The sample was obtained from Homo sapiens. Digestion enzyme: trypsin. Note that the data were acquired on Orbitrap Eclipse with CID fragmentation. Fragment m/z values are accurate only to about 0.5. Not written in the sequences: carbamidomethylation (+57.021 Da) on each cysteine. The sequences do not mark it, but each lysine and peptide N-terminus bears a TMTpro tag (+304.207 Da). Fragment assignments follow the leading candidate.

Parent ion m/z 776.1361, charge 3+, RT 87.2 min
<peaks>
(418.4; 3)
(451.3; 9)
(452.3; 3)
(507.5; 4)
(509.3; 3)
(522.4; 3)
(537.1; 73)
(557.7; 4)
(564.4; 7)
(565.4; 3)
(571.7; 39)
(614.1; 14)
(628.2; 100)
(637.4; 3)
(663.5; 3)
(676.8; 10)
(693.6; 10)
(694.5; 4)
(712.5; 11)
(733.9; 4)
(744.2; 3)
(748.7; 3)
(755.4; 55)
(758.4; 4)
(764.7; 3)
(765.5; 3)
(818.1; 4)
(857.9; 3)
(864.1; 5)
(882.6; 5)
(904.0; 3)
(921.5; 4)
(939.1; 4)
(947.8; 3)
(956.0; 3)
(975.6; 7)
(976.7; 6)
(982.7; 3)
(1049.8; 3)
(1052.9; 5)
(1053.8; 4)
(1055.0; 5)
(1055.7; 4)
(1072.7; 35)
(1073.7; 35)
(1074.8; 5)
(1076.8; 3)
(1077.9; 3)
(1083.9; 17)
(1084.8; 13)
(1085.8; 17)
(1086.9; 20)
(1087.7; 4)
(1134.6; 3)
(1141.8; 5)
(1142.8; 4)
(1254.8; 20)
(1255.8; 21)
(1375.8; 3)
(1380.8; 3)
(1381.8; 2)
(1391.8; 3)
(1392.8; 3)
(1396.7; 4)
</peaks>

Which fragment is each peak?
y1 at 451.3 | y1 isotope at 452.3 | y7++ at 537.1 | y2 at 564.4 | y2 isotope at 565.4 | b4++ at 571.7 | b5++ at 628.2 | b6++ at 676.8 | y3 at 693.6 | y3 isotope at 694.5 | y6 at 975.6 | y7 at 1072.7 | b4 at 1141.8 | b4 isotope at 1142.8 | b5 at 1254.8

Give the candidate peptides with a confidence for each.
EKFQIPPNAELK (0.99)